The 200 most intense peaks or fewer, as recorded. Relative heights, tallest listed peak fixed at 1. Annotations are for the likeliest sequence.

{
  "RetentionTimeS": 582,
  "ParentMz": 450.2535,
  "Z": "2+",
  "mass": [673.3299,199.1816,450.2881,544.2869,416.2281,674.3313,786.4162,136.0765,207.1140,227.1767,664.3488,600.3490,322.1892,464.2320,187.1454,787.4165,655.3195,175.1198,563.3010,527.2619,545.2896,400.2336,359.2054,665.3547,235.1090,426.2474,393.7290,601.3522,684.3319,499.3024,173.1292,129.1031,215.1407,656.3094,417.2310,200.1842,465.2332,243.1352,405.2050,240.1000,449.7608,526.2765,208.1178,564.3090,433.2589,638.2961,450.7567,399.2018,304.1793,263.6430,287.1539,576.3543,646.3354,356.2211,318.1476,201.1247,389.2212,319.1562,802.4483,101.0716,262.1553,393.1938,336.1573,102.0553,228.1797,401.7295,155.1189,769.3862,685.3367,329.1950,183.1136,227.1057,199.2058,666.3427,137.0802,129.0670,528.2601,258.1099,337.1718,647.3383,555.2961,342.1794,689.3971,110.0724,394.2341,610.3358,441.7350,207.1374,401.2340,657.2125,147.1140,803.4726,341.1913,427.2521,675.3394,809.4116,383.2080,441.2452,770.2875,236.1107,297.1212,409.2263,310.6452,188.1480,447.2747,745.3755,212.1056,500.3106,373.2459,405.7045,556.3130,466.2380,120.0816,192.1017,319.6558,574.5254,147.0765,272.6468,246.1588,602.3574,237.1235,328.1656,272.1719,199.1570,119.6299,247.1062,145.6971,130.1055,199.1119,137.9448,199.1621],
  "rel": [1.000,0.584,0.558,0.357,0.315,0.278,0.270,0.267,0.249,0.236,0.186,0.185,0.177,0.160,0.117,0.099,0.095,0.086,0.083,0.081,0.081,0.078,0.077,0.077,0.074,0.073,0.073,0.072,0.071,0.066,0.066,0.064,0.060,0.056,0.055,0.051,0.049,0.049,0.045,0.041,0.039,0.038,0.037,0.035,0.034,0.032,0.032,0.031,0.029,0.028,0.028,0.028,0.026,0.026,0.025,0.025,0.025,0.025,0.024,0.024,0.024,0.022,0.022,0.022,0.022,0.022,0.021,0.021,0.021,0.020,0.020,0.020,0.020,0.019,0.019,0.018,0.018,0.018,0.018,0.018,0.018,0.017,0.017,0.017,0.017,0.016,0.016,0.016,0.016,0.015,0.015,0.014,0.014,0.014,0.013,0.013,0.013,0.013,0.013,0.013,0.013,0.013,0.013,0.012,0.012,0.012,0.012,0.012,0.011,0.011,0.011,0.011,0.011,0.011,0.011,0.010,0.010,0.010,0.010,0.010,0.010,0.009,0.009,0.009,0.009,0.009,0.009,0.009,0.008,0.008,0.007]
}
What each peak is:
175.1198,y_1 +R
262.1553,y_2 +S
359.2054,y_3 +P
416.2281,y_4 +G
544.2869,y_5 +Q
272.6468,y_5^2
673.3299,y_6 +E
337.1718,y_6^2
786.4162,y_7 +L
227.1767,b_2 +LL
356.2211,b_3 +E
341.1913,y_3-H2O
342.1794,y_3-NH3
399.2018,y_4-NH3
526.2765,y_5-H2O
527.2619,y_5-NH3
263.6430,y_5-H2O^2
655.3195,y_6-H2O
656.3094,y_6-NH3
328.1656,y_6-H2O^2
769.3862,y_7-NH3
199.1816,a_2
441.2452,prec-H2O^2
215.1407,internal LE-CO
240.1000,internal EQ-H2O
243.1352,internal LE
258.1099,internal EQ
101.0716,immonium Q
102.0553,immonium E
200.1842,a_2 13C
228.1797,b_2 13C
417.2310,y_4 13C
528.2601,y_5-NH3 13C
545.2896,y_5 13C
674.3313,y_6 13C
675.3394,y_6 13C2
787.4165,y_7 13C
Sequence: LLEQGPSR - almost certain, 99%
Modified residues: none; Calculated monoisotopic mass: 898.4872 Da; Cleavages seen: 7 of 7; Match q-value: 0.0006; Precursor neutral mass: 898.492 Da
Likely co-fragmented peptide: AYTVAM[+15.9949]AR (2+), giving b_2 235.1090, y_2 246.1588, b_3 336.1573, y_3 393.1938, y_4 464.2320, y_5 563.3010, y_6 664.3488

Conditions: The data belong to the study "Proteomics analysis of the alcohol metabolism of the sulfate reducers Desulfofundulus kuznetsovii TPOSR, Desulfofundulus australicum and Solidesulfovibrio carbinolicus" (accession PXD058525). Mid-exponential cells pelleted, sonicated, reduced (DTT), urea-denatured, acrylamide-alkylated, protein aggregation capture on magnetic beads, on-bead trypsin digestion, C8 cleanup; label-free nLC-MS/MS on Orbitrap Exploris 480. The sample: material: cells; genotype: wild type; treatment: electron donor: ethanol; dose: 20 mM; medium: sulfate basal medium with cobalt and vitamin B12; time: mid-exponential phase. The peptides result from digestion with trypsin. These are HCD spectra acquired on Orbitrap Exploris 480.